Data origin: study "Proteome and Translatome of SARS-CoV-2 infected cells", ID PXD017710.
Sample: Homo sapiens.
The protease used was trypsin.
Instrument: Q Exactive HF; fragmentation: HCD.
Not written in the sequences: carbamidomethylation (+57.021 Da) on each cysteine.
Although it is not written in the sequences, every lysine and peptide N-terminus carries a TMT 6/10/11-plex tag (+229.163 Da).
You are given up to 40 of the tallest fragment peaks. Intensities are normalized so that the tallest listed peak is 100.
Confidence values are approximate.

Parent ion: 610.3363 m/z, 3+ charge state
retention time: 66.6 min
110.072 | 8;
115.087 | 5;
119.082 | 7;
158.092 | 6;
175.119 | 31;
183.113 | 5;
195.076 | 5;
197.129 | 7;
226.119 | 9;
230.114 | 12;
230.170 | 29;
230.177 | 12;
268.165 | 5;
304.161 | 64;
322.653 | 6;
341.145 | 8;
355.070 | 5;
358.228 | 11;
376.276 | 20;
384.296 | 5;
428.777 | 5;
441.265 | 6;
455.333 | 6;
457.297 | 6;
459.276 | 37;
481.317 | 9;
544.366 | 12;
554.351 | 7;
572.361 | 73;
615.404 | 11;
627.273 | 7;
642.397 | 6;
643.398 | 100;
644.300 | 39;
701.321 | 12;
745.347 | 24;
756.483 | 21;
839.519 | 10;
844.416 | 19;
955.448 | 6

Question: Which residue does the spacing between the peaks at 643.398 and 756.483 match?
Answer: The distance between the peaks is 113.085, which fits the residue mass of leucine or isoleucine (L/I), 113.084.

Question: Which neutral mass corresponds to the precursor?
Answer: 1827.987 Da = 3 × (m/z − 1.00728).

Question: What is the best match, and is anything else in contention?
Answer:
#1 GATLALTQVTPQDER | 99%

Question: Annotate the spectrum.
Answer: y1-NH3 (158.092), y1 (175.119), int(PQ) (226.119), int(TQ) (230.114), tag ion (230.170), y2 (304.161), y5 2+ (322.653), int(PQD) (341.145), b2 (358.228), b3-H2O (441.265), b3 (459.276), a4 (544.366), b4-H2O (554.351), b4 (572.361), a5 (615.404), y5-NH3 (627.273), b5 (643.398), y5 (644.300), y6 (745.347), b6 (756.483), b7-H2O (839.519), y7 (844.416), y8-NH3 (955.448)

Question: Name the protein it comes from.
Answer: Cell surface glycoprotein MUC18 (MCAM, P43121), residues 98 to 112.

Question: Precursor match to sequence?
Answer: The expected m/z is 610.3371, making the error -1.2 ppm.

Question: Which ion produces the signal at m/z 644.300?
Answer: m/z 644.300: y5, the last 5 residues (PQDER), charge 1+.